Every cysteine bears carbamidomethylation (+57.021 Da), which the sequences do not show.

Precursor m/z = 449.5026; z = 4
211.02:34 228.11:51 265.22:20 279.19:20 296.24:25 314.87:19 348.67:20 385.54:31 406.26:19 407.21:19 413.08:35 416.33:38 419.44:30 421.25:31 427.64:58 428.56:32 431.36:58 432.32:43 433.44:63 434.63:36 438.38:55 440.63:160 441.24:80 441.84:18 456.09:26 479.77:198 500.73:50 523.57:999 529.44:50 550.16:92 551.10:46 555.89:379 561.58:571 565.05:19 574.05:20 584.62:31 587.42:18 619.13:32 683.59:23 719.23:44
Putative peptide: LNMAEHVTEAAVIIRK, 99%
Calculated monoisotopic mass: 1793.9822 Da
Error: -0.5 ppm
Share of listed intensity explained: 58%
Organism: Bacillus subtilis
Order taken from the database: V7-V12, I14-K16
Peak identities:
y3+ 416.33
y4+ 529.44
y10++ 550.16
y11++ 619.13
y12++ 683.59
y13++ 719.23
y13+++ 479.77
y14+++ 523.57
y15+++ 561.58
b2+ 228.11

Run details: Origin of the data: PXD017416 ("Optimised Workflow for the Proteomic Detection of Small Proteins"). The sample was sourced from Bacillus subtilis subsp. subtilis str. 168. Experimental condition: strain: 168 trp+; material: cells; extract: Lys-C digest; method: LTQ Orbitrap Elite, CID. Fragmentation mode: CID. Fragment masses are of low resolution, good to about 0.5 m/z.